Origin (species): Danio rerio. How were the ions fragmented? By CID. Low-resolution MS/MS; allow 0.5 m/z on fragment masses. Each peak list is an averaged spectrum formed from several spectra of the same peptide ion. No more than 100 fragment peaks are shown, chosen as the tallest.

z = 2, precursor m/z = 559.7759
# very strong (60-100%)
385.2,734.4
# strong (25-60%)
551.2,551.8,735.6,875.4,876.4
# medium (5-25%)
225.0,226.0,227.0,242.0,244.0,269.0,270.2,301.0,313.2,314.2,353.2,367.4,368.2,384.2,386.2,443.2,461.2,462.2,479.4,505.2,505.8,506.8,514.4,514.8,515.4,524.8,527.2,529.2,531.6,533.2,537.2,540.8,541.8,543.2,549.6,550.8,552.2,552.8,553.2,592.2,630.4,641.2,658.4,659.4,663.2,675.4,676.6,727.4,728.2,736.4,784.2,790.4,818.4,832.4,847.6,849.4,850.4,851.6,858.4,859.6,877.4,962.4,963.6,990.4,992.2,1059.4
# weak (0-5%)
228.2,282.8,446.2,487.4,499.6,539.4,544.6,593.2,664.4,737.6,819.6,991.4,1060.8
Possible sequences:
1. RIDAAMC[Carbamidomethyl]GPK (99%)
Source protein: Hemopexin (hpx, Q6PHG2) | Organism: Danio rerio | Residues the ladder does not order: P9-K10
Ion assignments: 270.2 = b2, 368.2 = b3-NH3, 385.2 = b3, 386.2 = b3 iso1, 443.2 = y4-H2O, 461.2 = y4, 527.2 = b5, 551.2 = precursor-H2O++, 592.2 = y5, 658.4 = b6, 659.4 = b6 iso1, 663.2 = y6, 734.4 = y7, 735.6 = y7 iso1, 790.4 = a7, 818.4 = b7, 819.6 = b7 iso1, 832.4 = y8-NH3, 849.4 = y8, 850.4 = y8 iso1, 858.4 = b8-NH3, 875.4 = b8, 962.4 = y9, 963.6 = y9 iso1